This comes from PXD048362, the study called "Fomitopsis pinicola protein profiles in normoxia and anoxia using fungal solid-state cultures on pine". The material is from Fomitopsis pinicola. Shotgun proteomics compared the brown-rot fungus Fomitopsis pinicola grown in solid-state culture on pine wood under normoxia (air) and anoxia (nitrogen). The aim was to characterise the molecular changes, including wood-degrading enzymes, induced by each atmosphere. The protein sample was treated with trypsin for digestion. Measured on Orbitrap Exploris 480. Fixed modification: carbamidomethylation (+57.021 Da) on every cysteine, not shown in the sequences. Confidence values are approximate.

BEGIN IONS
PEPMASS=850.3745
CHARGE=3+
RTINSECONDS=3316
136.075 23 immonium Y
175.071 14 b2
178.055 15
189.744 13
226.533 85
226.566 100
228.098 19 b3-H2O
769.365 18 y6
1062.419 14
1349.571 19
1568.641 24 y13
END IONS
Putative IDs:
* SSATYGSDIVGYSAEYEAEEHQR	60%
Observed mass: 2548.102 Da